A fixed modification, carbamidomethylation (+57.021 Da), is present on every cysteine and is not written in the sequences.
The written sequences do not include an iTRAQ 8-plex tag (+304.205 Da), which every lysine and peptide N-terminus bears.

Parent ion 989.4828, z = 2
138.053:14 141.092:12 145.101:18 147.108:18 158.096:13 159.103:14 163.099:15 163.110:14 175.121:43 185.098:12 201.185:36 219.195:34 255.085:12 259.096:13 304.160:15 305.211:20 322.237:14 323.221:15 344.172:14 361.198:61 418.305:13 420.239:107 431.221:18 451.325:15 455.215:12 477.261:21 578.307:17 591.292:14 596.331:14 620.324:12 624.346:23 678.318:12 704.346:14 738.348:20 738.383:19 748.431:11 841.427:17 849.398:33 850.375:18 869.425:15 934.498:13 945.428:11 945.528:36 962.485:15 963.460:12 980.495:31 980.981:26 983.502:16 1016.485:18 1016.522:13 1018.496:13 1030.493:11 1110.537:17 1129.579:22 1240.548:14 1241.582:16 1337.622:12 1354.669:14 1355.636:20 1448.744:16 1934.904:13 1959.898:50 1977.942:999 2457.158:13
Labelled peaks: y1-NH3 at 158.096, y1 at 175.121, y2-NH3 at 344.172, y2 at 361.198, b1 at 420.239, b2 at 477.261, y4 at 591.292, a3 at 596.331, b3 at 624.346, y5 at 678.318, b4 at 738.383, a5 at 841.427, y7 at 849.398, b5 at 869.425, y8-NH3 at 945.428, y8 at 962.485, precursor-H2O^2 at 980.495, precursor-NH3^2 at 980.981, b6 at 1016.485, b7 at 1129.579, y11-NH3 at 1337.622
First choice: N(deam)GFNMFLGNSTEWR - secure
Modified residues: deamidation on N1; Molecular formula: C81[13C]7H128N23[15N]O26S; Theoretical neutral mass: 1976.9358 Da; Intensity explained: 24%; Bonds covered: 11 of 13; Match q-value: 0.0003; Source protein: Delta-1-pyrroline-5-carboxylate synthase (Ahy_B04g072623, A0A444ZNE3); Observed mass: 1976.951 Da

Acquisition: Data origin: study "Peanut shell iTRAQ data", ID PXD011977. Species of origin: Arachis hypogaea. Protein digestion was performed with trypsin. Mass spectrometer used: TripleTOF 5600.